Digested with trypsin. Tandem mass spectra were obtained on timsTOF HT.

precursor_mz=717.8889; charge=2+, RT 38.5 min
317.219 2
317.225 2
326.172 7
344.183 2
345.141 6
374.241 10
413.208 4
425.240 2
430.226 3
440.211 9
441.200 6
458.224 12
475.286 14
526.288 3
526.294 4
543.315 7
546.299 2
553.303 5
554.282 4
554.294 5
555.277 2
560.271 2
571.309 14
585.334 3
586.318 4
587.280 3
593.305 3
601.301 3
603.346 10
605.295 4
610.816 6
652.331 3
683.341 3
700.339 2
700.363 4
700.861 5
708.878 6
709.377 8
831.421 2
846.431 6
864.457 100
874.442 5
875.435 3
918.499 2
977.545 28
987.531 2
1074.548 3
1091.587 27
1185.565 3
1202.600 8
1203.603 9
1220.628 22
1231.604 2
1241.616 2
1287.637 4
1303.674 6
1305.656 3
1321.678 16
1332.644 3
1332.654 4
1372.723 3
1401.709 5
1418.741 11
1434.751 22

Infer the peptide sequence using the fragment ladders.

The precursor ion at m/z 717.8889 carries charge 2+, so its neutral mass is 1433.763 Da.

y ladder from the C-terminus, baseline water + proton = 19.018:
y? 317.219: +298.201 = a gap that this step does not resolve
y? 374.241: +57.022 = G
y? 475.286: +101.045 = T
y? 603.346: +128.060 = Q
y? 864.457: +261.111 = a gap that fits F + N (order open)
y? 977.545: +113.088 = L/I
y? 1091.587: +114.042 = N
y? 1220.628: +129.041 = E
y? 1321.678: +101.050 = T
Final y -> MH+: 113.09 = L/I

For the b series, read from the N-terminus and start from a proton (1.007):
b? 344.183: +343.176 = a gap that this step does not resolve
b? 458.224: +114.041 = N
b? 571.309: +113.085 = L/I

Reading, N- to C-terminus: LTENL<261.111>QTG<298.201> (unresolved stretches are given as masses). L is written for L/I.

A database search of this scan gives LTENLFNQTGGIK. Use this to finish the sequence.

FN accounts for the 261.111 gap (calc. 261.111).
GIK accounts for the 298.201 gap (calc. 298.200).
Whole peptide: calculated 1433.751 Da, measured 1433.763.

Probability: 0.99
Peak assignments:
m/z 317.219: y3
m/z 374.241: y4
m/z 475.286: y5
m/z 603.346: y6
m/z 864.457: y8
m/z 977.545: y9
m/z 1091.587: y10
m/z 546.299: y10(2+)
m/z 1220.628: y11
m/z 610.816: y11(2+)
m/z 1321.678: y12
m/z 344.183: b3
m/z 458.224: b4
m/z 571.309: b5
m/z 585.334: y6-H2O
m/z 586.318: y6-NH3
m/z 1074.548: y10-NH3
m/z 1203.603: y11-NH3
m/z 1303.674: y12-H2O
m/z 652.331: y12-H2O(2+)
m/z 326.172: b3-H2O
m/z 440.211: b4-H2O
m/z 441.200: b4-NH3
m/z 553.303: b5-H2O
m/z 554.282: b5-NH3
m/z 700.363: b6-H2O
m/z 543.315: a5
m/z 708.878: p-H2O(2+)
m/z 709.377: p-NH3(2+)
m/z 1434.751: p
m/z 345.141: TEN internal